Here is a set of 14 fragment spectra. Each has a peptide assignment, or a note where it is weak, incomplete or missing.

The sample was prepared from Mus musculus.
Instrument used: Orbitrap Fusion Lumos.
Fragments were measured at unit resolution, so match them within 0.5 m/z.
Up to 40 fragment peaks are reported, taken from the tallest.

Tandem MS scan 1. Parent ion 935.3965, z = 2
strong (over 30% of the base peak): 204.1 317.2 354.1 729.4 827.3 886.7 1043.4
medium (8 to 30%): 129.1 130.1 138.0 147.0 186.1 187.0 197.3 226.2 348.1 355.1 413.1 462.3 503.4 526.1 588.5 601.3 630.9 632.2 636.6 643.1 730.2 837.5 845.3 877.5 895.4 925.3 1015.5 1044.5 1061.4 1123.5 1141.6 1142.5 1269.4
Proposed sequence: GRGT(ph)PSSSDSEPEGELGK
Assignment confidence: uncertain, 60%
Not ruled out: GRGTPSSSDS(ph)EPEGELGK - outside chance, 25%; GRGTPSSS(ph)DSEPEGELGK - outside chance, 10%
Localization is not certain.
Fragment assignments, assuming the first: y1-H2O (129.1), y1-NH3 (130.1), y1 (147.0), a2 or y2-H2O (186.1), b2-NH3 (197.3), y2 (204.1), y3 (317.2), b4-H3PO4 (354.1), b4-H3PO4 M+1 (355.1), y5 (503.4), y6 (632.2), y7 (729.4), y7 M+1 (730.2), b9-H3PO4 (827.3), parent-H3PO4²⁺ (886.7), b9 (925.3), b11-H3PO4 (1043.4), b11-H3PO4 M+1 (1044.5), b11-H2O (1123.5), b11 (1141.6), b11 M+1 (1142.5), b13-H3PO4 (1269.4)

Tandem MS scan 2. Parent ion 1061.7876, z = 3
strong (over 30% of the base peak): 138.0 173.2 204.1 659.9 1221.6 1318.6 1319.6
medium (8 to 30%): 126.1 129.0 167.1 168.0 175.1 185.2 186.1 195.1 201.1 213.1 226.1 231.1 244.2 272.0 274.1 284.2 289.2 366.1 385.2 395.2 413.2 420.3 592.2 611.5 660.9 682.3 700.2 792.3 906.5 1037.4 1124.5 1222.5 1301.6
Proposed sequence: not identified

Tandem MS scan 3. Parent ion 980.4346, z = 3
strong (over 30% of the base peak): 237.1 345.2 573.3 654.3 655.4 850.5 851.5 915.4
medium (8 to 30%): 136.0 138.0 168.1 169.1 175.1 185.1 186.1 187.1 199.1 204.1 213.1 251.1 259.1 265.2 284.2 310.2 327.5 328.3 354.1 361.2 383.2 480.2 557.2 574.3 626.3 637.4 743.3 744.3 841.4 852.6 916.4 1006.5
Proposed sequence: no reliable match

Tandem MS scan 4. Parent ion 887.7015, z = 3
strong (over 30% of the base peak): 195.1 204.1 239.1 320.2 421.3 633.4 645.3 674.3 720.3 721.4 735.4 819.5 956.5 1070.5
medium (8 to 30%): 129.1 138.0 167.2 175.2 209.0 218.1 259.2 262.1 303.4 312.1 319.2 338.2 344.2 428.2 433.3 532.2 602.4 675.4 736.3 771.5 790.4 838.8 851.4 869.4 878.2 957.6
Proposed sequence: THVT(ph)PMDEEENEVNHVSGGQESR
Assignment confidence: secure, 98%
Fragment assignments: y1 (175.2), b2 (239.1), y2 (262.1), b3-H2O (320.2), b3 (338.2), b4-H3PO4 (421.3), y6 (633.4), y7 (720.3), y7 M+1 (721.4), y14²⁺ (771.5), y8 (819.5), y9 (956.5), y9 M+1 (957.6), y10 (1070.5)

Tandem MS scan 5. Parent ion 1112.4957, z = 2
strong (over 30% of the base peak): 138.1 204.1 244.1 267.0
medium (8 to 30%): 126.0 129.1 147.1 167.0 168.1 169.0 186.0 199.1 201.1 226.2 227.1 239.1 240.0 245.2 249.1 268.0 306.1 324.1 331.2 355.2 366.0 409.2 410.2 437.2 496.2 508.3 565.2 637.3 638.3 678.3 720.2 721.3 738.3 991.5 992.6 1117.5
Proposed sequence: no confident match

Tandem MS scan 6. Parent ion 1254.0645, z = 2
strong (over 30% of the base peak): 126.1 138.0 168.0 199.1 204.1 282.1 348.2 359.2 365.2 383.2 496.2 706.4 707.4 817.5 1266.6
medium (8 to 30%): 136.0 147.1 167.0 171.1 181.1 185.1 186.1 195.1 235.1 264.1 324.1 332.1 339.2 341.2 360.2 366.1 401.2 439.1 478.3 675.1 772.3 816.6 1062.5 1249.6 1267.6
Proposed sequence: no peptide assigned

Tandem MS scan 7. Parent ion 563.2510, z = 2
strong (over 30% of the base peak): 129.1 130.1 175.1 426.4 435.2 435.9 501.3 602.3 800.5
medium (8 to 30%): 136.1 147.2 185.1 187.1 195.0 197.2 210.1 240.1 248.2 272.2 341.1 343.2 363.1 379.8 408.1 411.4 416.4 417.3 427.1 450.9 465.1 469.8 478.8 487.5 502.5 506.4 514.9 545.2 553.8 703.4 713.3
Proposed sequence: ASS(ph)PTTGTAPR
Assignment confidence: probable, 85%
Not ruled out: AS(ph)SPTTGTAPR - outside chance, 10%
Localization is not certain.
Fragment assignments, assuming the first: y1 (175.1), y2 (272.2), y3 (343.2), y9-H3PO4²⁺ (435.2), y10-H3PO4²⁺ (478.8), y5 (501.3), y6 (602.3), y7 (703.4), y8 (800.5)

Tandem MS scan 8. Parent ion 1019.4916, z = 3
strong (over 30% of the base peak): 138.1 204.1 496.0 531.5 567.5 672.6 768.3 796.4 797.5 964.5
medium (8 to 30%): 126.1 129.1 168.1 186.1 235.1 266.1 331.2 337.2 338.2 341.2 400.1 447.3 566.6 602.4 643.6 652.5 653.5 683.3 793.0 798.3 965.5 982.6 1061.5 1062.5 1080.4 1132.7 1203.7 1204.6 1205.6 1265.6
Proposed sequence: not identified

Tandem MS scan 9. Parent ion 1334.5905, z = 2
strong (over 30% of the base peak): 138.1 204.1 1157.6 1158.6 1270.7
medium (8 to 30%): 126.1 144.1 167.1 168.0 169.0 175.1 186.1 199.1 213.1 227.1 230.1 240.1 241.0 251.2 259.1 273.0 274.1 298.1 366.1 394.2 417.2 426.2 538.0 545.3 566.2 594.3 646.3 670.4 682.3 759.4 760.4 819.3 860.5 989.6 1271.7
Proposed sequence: not identified

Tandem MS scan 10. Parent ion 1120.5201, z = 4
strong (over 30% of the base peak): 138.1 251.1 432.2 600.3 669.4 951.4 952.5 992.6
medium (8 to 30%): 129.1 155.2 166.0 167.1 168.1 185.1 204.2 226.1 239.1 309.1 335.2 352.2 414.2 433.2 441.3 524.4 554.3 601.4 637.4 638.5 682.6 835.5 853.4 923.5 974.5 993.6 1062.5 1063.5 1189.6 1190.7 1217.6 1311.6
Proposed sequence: no confident match

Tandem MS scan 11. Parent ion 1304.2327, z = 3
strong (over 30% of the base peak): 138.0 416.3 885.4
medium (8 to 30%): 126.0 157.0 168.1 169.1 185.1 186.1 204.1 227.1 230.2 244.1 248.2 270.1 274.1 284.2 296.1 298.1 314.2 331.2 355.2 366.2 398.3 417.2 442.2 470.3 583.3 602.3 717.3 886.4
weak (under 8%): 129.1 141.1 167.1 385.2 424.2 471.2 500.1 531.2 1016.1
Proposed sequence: unknown

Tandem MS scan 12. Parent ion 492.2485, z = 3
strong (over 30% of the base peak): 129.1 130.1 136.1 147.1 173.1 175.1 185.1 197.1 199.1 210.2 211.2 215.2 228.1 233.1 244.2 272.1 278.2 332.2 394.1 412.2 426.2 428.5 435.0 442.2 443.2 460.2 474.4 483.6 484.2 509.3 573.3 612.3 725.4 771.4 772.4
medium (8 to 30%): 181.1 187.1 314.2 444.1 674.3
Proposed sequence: VQTT(ph)PPPTIQGQK
Assignment confidence: favoured, 75%
Not ruled out: VQT(ph)TPPPTIQGQK - outside chance, 25%
Localization is not certain.
Fragment assignments, assuming the first: y1-H2O (129.1), y1 (147.1), b2 (228.1), y3-H2O (314.2), y3 (332.2), b4-H3PO4 (412.2), y8²⁺ (435.0), y4-H2O (442.2), y4 (460.2), y9²⁺ (483.6), b5-H3PO4 (509.3), y5 (573.3), y6 (674.3), y7 (771.4), y7 M+1 (772.4)

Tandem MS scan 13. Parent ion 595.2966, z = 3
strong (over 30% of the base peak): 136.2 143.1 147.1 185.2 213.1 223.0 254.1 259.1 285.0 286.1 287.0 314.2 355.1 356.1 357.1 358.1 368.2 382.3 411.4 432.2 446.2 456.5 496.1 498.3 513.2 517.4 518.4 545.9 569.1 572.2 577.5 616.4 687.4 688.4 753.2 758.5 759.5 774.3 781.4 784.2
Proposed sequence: VLSTS(ph)TDLEAAVADALK
Assignment confidence: outside chance, 35%
Not ruled out: VLS(ph)TSTDLEAAVADALK - outside chance, 25%; VLST(ph)STDLEAAVADALK - outside chance, 20%; VLSTST(ph)DLEAAVADALK - outside chance, 20%
Localization is not certain.
Fragment assignments, assuming the first: y1 (147.1), a2 (185.2), b2 (213.1), y4 (446.2), y5 (517.4), y6 (616.4), y7 (687.4), y7 M+1 (688.4), y8 (758.5), b7 (784.2)

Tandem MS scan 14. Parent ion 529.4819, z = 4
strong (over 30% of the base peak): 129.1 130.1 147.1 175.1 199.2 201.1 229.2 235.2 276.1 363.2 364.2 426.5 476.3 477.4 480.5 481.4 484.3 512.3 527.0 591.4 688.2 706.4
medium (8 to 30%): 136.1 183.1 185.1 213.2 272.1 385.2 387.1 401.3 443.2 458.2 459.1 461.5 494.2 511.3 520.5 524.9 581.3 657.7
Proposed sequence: no confident match